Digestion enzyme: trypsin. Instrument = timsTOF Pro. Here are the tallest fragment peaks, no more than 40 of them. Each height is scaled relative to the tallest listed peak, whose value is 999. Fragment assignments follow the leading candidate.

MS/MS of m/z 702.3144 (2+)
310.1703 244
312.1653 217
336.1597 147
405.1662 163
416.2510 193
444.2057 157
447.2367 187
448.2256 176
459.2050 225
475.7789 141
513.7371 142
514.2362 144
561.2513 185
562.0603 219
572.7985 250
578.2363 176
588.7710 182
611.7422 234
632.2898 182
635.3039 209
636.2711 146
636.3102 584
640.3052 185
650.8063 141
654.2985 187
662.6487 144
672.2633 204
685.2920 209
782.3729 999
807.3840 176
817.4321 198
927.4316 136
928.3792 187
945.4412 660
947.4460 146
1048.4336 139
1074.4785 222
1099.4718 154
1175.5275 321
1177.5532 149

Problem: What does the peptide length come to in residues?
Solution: 11 residues long.

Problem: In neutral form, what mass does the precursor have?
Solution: 1402.614 Da, the result of (m/z minus 1.00728) times 2.

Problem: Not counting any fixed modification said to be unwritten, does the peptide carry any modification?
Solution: No reportable modification.

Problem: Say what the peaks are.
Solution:
  310.1703 y2+ +YK
  447.2367 y3+ +H
  635.3039 y5+ +ST
  782.3729 y6+ +F
  945.4412 y7+ +Y
  1074.4785 y8+ +E
  1175.5275 y9+ +T
  459.2050 b4+
  927.4316 y7-H2O+
  636.3102 y10-NH3++

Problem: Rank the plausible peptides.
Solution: DLTEYFSTHYK (0.90)

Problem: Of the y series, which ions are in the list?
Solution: y2, y3, y5, y6, y7, y8 and y9.